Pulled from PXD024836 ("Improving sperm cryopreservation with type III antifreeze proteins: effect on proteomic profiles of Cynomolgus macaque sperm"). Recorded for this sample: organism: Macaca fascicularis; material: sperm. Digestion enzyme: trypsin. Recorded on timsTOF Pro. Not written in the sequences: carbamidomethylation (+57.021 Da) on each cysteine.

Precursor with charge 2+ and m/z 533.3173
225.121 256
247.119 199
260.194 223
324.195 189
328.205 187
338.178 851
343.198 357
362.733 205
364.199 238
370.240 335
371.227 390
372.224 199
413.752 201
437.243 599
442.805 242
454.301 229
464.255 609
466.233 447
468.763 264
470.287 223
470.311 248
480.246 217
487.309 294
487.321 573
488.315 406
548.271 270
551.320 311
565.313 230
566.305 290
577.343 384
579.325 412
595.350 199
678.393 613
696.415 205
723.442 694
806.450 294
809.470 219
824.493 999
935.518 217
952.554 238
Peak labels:
- b2-NH3, 225.121
- y2, 260.194
- int. THV, 338.178
- b3, 343.198
- y3-NH3, 371.227
- y4, 487.321
- b5, 579.325
- b6, 678.393
- y6, 723.442
- b7, 806.450
- y7, 824.493
- y8-NH3, 935.518
- y8, 952.554
Interpretation: LQTHVVQLK (prob. 0.99)
PTMs: none; Molecular formula: C48H84N14O13; Theoretical neutral mass: 1064.6342 Da; Error: -13.3 ppm; Share of listed intensity explained: 44%; Bond coverage: 6 of 8; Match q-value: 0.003; Neutral mass: 1064.620 Da; Termini: one end was not made by the enzyme; Order not shown by the fragments: H4-V5, L8-K9